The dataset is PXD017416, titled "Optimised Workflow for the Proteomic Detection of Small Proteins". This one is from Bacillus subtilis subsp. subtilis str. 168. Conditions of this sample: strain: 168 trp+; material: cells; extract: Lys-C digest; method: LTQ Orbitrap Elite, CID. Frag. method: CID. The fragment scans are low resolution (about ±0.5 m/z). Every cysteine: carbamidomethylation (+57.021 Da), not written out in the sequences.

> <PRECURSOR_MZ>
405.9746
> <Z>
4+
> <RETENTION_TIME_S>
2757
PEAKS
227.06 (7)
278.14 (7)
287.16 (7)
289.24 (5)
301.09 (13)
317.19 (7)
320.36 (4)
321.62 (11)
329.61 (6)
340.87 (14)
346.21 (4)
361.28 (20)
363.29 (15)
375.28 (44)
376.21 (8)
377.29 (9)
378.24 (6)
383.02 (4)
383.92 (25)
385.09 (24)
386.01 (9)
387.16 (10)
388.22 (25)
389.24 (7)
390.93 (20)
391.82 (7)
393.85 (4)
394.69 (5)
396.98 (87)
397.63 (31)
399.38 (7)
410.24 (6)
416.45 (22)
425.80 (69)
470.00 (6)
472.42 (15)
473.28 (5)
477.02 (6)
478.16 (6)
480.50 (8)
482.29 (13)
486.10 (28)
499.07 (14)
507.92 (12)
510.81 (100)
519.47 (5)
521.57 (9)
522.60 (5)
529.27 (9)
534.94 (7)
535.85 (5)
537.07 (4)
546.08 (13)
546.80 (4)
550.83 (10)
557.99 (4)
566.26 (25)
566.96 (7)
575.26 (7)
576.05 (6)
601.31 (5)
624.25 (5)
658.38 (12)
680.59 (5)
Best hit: KFVPEGIEGRTPYK - near certain, 99%
Matched intensity: 33%; Cleavages seen: 6 of 13; Protein match: Inosine-5'-monophosphate dehydrogenase (guaB, P21879); Location: 412-425; Taxon: Bacillus subtilis; Stretches of unproven order: K1-V3, G9-K14
Fragment ions: y6²⁺ (361.28), y7²⁺ (425.80), y8²⁺ (482.29), y9²⁺ (510.81), b3 (375.28), b4 (472.42), b5 (601.31), b6 (658.38), b7-H2O²⁺ (377.29), b3 13C (376.21), b4 13C (473.28)